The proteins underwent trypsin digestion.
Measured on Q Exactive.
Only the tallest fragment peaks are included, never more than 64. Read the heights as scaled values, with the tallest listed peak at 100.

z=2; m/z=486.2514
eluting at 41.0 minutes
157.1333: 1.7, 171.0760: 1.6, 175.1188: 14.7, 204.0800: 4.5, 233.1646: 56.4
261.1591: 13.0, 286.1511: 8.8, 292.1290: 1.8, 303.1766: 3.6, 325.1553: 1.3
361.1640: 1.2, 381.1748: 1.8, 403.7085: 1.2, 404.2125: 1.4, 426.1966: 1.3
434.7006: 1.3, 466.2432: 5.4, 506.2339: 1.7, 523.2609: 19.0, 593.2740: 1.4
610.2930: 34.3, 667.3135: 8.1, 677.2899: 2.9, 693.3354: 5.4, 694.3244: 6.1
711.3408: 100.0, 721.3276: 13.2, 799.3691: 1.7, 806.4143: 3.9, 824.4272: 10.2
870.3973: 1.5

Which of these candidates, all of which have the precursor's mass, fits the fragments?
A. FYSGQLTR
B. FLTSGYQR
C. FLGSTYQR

B, sequence FLTSGYQR. Matches (b and y ions) = 2 for A, 8 for B and 6 for C.

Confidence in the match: near certain, 99%
Fragment matches: 175.1188 is y1 | 303.1766 is y2 | 466.2432 is y3 | 523.2609 is y4 | 610.2930 is y5 | 711.3408 is y6 | 824.4272 is y7 | 261.1591 is b2 | 286.1511 is y2-NH3 | 506.2339 is y4-NH3 | 693.3354 is y6-H2O | 806.4143 is y7-H2O | 403.7085 is y7-H2O(2+) | 233.1646 is a2 | 292.1290 is internal-YQ